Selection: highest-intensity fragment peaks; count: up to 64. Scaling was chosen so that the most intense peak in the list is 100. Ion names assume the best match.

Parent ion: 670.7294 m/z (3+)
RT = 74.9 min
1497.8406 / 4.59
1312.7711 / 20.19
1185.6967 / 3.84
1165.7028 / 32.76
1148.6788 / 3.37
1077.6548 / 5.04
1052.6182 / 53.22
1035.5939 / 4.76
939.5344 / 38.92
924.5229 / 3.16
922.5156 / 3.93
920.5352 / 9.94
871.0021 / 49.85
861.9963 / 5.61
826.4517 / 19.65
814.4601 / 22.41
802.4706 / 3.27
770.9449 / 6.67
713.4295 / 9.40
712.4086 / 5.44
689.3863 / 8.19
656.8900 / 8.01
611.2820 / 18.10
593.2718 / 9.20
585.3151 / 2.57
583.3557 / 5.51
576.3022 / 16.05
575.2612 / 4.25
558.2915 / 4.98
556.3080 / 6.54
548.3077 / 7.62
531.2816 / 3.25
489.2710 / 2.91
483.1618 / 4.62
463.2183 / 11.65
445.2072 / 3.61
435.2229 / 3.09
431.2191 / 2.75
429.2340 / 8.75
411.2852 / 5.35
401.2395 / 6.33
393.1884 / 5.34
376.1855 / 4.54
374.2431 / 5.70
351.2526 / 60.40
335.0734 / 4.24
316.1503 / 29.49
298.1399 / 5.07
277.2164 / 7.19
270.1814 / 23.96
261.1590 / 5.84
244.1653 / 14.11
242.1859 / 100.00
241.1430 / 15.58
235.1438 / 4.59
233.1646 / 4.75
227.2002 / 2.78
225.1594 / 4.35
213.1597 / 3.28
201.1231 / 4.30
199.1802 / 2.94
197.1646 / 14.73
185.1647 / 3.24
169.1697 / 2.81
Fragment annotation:
mz,ion
244.1653,y2 +PK
556.3080,y5 +PNT
712.4086,y6 +R
826.4517,y7 +N
939.5344,y8 +I
1052.6182,y9 +I
1165.7028,y10 +I
583.3557,y10^2+
1312.7711,y11 +F
656.8900,y11^2+
713.4295,y12^2+ +L
770.9449,y13^2+ +D
814.4601,y14^2+ +S
871.0021,y15^2+ +L
920.5352,y16^2+ +V
270.1814,b2 +[Carbamidomethyl]-LV
922.5156,y8-NH3
1035.5939,y9-NH3
1148.6788,y10-NH3
861.9963,y15-H2O^2+
242.1859,a2
185.1647,internal-VL-CO
201.1231,internal-LS
213.1597,internal-VL
233.1646,internal-LF-CO
261.1590,internal-LF
298.1399,internal-LSD-H2O
316.1503,internal-LSD
374.2431,internal-LFI
376.1855,internal-DLF
429.2340,internal-LSDL
463.2183,internal-SDLF
489.2710,internal-DLFI
Suggested sequence: [Carbamidomethyl]-LVLSDLFIIINRPNTPK - 80%; else none of these - 20%

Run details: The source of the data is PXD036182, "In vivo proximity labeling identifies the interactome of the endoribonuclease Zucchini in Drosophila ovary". Origin (species): Drosophila melanogaster. Conditions of this sample: material: ovary; genotype: transgenic Zucchini-TurboID; treatment: bait: Zucchini-TurboID; extract: streptavidin-enriched biotinylated peptides. Cleaved with trypsin. Run on Orbitrap Eclipse, fragmented with HCD.